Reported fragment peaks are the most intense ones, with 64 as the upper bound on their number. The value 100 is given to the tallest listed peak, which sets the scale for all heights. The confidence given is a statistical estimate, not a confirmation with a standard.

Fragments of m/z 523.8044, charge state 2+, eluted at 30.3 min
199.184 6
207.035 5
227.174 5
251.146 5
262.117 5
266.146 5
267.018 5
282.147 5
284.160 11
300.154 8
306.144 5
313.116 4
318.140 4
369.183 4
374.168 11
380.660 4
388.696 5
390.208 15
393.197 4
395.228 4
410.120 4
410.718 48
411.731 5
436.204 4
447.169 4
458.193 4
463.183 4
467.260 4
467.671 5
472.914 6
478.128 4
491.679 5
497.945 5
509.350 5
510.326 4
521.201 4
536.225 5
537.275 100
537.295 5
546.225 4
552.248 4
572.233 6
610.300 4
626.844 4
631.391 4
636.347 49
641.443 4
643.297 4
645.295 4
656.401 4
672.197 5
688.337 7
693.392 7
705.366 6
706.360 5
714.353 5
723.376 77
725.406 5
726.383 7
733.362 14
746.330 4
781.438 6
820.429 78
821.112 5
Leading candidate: LIPSVFGTGR
Estimated probability: 50%
Could also be: IIPSVFGTGR (50%)
Fragment matches (best match):
b2	227.17
int PSV	284.16
int FGT	306.14
y4	390.21
y8^2+	410.72
y9^2+	467.26
b5	510.33
y5	537.28
y6	636.35
y7-H2O	705.37
y7	723.38
y8	820.43

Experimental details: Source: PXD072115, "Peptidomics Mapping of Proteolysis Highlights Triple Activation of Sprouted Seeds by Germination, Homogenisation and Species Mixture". Endogenous peptides loaded on EvoTips; EvoSep One 30 samples-per-day method on a C18 Endurance column (15 cm), 44 min gradient; timsTOF Pro positive mode with TIMS and PASEF data-dependent acquisition, m/z 100-1700. Instrument | timsTOF Pro.